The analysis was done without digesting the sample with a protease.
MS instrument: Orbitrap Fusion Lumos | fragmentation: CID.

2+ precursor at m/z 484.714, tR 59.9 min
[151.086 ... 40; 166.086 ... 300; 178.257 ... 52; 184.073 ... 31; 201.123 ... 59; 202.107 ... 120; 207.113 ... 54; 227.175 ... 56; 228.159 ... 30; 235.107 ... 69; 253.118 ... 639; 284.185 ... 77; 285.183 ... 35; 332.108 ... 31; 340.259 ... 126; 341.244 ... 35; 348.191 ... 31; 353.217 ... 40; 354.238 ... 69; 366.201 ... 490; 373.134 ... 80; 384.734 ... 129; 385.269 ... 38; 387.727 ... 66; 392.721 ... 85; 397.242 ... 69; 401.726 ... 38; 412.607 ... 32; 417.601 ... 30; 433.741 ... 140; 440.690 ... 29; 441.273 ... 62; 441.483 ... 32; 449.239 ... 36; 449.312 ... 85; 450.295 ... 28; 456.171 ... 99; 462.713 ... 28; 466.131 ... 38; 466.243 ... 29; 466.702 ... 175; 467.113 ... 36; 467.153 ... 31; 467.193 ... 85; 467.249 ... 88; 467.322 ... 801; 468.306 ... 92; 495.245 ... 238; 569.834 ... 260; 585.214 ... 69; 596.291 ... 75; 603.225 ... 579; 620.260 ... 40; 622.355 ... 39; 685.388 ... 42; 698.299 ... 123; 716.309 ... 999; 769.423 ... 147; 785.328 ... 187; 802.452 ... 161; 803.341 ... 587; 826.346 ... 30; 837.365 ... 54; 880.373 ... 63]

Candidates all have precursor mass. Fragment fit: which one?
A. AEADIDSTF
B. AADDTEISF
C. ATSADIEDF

Option B, AADDTEISF.

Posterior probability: 99%
Annotation:
166.086 → y1
201.123 → internal IS
235.107 → y2-H2O
253.118 → y2
332.108 → internal DDT
348.191 → y3-H2O
366.201 → y3
373.134 → b4
456.171 → b5-H2O
495.245 → y4
585.214 → b6-H2O
596.291 → y5
603.225 → b6
698.299 → b7-H2O
716.309 → b7
785.328 → b8-H2O
803.341 → b8
826.346 → y7